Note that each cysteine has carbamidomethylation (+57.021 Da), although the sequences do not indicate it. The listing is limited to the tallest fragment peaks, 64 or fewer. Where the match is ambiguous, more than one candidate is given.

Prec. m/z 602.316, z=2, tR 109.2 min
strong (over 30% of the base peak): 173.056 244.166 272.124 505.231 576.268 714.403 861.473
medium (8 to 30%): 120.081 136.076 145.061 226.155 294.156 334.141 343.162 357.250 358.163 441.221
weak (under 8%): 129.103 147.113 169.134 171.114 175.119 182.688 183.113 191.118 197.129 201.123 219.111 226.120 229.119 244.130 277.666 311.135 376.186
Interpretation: [Carbamyl]-EVAFDLEIPK (90%)
Modified residues: carbamylation on the N-terminus
Backbone bonds with an ion: 7 of 9
Protein match: Inter-alpha-trypsin inhibitor heavy chain H1 (ITIH1, P19827)
Fragment annotation: 120.08 is imm(F), 129.10 is y1-H2O, 145.06 is a1, 147.11 is y1, 171.11 is int VA, 173.06 is b1, 191.12 is int AF-CO, 201.12 is int DL-CO, 219.11 is int AF, 226.16 is y2-H2O, 229.12 is int DL, 244.13 is a2, 244.17 is y2, 272.12 is b2, 334.14 is int AFD, 343.16 is b3, 357.25 is y3, 358.16 is int DLE, 376.19 is int FDL, 505.23 is int FDLE, 714.40 is y6, 861.47 is y7

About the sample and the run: Material from Homo sapiens was analysed. Experimental condition: clinical group: ovarian cancer metastasis; extract: ECM enrichment, urea solubilization, trypsin digest. Digestion of the proteins employed trypsin. MS instrument: Q Exactive.